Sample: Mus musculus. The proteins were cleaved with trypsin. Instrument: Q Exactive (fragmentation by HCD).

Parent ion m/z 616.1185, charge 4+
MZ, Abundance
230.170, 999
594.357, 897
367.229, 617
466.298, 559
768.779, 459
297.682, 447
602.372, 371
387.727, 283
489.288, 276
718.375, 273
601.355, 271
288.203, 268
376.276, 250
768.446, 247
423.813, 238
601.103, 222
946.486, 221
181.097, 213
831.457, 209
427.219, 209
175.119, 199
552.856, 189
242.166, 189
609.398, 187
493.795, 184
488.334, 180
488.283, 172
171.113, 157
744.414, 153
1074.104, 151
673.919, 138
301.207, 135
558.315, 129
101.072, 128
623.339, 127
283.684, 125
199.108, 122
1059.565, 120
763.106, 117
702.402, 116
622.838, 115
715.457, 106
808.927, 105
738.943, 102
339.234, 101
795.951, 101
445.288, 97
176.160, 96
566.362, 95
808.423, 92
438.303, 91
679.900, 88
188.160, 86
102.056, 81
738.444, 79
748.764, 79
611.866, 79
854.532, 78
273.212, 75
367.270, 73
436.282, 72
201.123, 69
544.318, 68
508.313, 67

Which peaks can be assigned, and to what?
376.276 = y1, 367.270 = y2(2+), 423.813 = y3(2+), 488.334 = y4(2+), 552.856 = y5(2+), 609.398 = y6(2+), 673.919 = y7(2+), 738.444 = y8(2+), 795.951 = y9(2+), 301.207 = b1, 489.288 = b3, 602.372 = b4, 715.457 = b5, 436.282 = b6(2+), 493.795 = b7(2+), 558.315 = b8(2+), 622.838 = b9(2+), 808.423 = b12(2+), 854.532 = b6-NH3, 273.212 = a1, 611.866 = p-NH3(4+), 102.056 = immonium E, 230.170 = tag ion, 623.339 = b9(2+) isotope, 738.943 = y8(2+) isotope, 808.927 = b12(2+) isotope

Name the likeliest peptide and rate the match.
[+229.1629]-ASTLLRDEELEEIK[+229.1629]K[+229.1629]
Posterior probability: 99%